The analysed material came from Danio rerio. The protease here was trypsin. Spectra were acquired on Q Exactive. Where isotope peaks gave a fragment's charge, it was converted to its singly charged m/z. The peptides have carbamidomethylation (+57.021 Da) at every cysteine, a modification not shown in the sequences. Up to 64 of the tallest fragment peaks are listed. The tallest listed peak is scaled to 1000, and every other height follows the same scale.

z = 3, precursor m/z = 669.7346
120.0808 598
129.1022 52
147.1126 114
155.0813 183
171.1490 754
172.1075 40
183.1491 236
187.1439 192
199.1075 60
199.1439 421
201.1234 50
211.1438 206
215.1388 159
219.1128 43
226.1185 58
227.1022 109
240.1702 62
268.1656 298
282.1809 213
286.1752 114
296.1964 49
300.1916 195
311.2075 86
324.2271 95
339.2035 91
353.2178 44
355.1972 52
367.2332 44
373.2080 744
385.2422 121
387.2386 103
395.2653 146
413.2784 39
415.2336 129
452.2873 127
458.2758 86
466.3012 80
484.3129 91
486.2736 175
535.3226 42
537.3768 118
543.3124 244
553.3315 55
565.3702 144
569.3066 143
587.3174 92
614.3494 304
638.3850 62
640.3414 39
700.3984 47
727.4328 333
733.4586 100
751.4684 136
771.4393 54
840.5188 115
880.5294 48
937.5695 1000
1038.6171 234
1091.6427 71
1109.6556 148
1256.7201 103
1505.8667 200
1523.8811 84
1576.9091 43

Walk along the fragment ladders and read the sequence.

Precursor at m/z 669.7346 and 3+, hence neutral mass 2006.182 Da.

With water plus a proton (19.018) as the starting point, the y ladder from the C-terminus reads:
y1 147.1126: +128.0948 = K
y3 373.2080: +226.0954 = a gap that could be E + P
y5 543.3124: +170.1044 = a gap that could be A + V, or G + L/I
y6 614.3494: +71.0370 = A
y7 727.4328: +113.0834 = L/I
y8 840.5188: +113.0860 = L/I
y9 937.5695: +97.0507 = P
y10 1038.6171: +101.0476 = T
y11 1109.6556: +71.0385 = A
y12 1256.7201: +147.0645 = F
y(n) 1523.8811: +267.1610 = an open gap
What remains between the final y ion and the whole peptide (MH+)? 483.31 = an open gap

Start at 1.007 (a proton) and follow the b series from the N-terminus:
b2 199.1439: +198.1366 = possibly V + V
b3 300.1916: +101.0477 = T
b4 413.2784: +113.0868 = L/I
b5 484.3129: +71.0345 = A
b7 638.3850: +154.0721 = a gap that could be G + P
b8 751.4684: +113.0834 = L/I

The steps fix <198.1366>TLA<154.0721>LFATPLLA<170.1044><226.0954>K, where a mass stands for residues that they leave open. Read L as L or I.

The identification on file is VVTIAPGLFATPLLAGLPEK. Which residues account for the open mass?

- VV: calculated 198.137, observed 198.1366
- PG: calculated 154.074, observed 154.0721
- GL: calculated 170.106, observed 170.1044
- PE: calculated 226.095, observed 226.0954
Calculated mass 2006.182 Da; observed 2006.182 Da.

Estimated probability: 99%
Ion assignments: 937.5695 -> y9 | 171.1490 -> a2 | 373.2080 -> y3 | 120.0808 -> Imm-F | 199.1439 -> b2 | 727.4328 -> y7 | 614.3494 -> y6 | 268.1656 -> internal PGL | 543.3124 -> y5 | 183.1491 -> internal PL-28 | 1038.6171 -> y10 | 282.1809 -> b3-18 | 211.1438 -> internal PL | 1505.8667 -> y15-18 | 300.1916 -> b3 | 187.1439 -> internal TI-28 | 155.0813 -> internal PG | 486.2736 -> internal PGLFA | 215.1388 -> internal TI | 1109.6556 -> y11 | 395.2653 -> b4-18 | 565.3702 -> internal PLLAGL | 751.4684 -> b8 | 415.2336 -> internal PGLF | 452.2873 -> internal PLLAG | 385.2422 -> internal VTIA | 840.5188 -> y8 | 147.1126 -> y1 | 286.1752 -> internal TIA | 227.1022 -> internal PE | 1256.7201 -> y12 | 733.4586 -> b8-18 | 324.2271 -> internal PLL | 587.3174 -> internal PGLFAT | 484.3129 -> b5 | 339.2035 -> internal IAPG | 1523.8811 -> y15 | 466.3012 -> b5-18 | 1091.6427 -> y11-18 | 638.3850 -> b7 | 199.1075 -> internal TP | 226.1185 -> internal APG | 129.1022 -> y1-18 | 355.1972 -> y3-18 | 201.1234 -> internal VT | 880.5294 -> b9-18 | 1576.9091 -> y16-18 | 219.1128 -> internal FA | 413.2784 -> b4